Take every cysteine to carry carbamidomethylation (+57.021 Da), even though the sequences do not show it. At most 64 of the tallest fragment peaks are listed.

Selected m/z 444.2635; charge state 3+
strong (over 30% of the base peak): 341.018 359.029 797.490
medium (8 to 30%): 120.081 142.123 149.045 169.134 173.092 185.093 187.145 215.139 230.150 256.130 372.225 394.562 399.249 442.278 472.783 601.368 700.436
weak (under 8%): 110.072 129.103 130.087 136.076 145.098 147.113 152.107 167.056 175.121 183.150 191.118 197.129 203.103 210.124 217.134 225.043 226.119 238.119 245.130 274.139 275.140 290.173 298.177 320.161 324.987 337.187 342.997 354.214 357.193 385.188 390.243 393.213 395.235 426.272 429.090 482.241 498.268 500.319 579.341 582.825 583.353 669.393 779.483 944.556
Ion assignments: immonium F at 120.081, y1-H2O at 129.103, y1-NH3 at 130.087, y1 at 147.113, a2 at 187.145, b2-H2O at 197.129, b2 at 215.139, internal-TTA-H2O at 256.130, internal-TTA at 274.139, b3-H2O at 298.177, internal-TAF at 320.161, y3-H2O at 354.214, y3 at 372.225, y7-H2O^2+ at 390.243, y7^2+ at 399.249, internal-PVTK at 426.272, y8^2+ at 472.783, y4 at 500.319, y5-H2O at 583.353, y5 at 601.368, y6 at 700.436, y7-H2O at 779.483, y7 at 797.490, y8 at 944.556
Assignment: ITTAFPVTKPQK
Reliability: 0.99
Molecular formula: C62H103N15O17; Calculated monoisotopic mass: 1329.7656 Da; Protein: Alsin (ALS2, Q96Q42); Protein positions: 183-194; Species: Homo sapiens; Neutral mass: 1329.769 Da

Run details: Origin (species): Homo sapiens. Ions fragmented via HCD.